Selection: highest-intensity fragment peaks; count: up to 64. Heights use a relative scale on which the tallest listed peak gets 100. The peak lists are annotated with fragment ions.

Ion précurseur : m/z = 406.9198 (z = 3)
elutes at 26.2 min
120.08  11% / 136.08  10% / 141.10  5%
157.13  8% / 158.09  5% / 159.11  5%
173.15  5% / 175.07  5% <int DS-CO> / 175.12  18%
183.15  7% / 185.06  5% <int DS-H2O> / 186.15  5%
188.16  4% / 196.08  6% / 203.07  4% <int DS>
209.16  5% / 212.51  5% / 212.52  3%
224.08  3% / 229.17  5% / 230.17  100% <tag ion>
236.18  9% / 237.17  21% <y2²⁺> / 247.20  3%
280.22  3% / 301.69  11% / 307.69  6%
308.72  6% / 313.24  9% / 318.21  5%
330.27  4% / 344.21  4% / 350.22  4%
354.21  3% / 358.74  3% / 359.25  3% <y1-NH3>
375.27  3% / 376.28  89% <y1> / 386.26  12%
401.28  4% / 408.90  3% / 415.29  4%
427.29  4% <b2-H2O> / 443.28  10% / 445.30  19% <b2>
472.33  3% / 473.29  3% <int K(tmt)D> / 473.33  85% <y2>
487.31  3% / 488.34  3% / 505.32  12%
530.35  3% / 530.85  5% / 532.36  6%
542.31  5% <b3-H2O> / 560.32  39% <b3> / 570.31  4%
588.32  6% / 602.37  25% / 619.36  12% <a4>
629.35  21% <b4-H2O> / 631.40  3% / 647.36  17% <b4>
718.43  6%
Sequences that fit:
  SK(tmt)DSVPK(tmt): 0.98
Modifications: a TMT 6/10/11-plex tag on K2 and a TMT 6/10/11-plex tag on K7
Chemical formula: C48[13C]8H97N11[15N]2O16
Share of listed intensity explained: 59%
Backbone bonds with an ion: 5 of 6
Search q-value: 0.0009
Stretches of unproven order: S1-K2

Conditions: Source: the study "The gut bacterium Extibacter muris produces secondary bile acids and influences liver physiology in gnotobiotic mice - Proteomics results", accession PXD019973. Sample source (organism): Mus musculus. Liver lysed in urea/CHAPS buffer, desalted, TMT-10-plex labelled; nano-UPLC (C18, 150 min gradient) on Q Exactive HF; search against mouse UniProt in ProteomeDiscoverer 2.2. Conditions of this sample: material: liver. Digestion: trypsin. For these measurements the instrument was Q Exactive HF.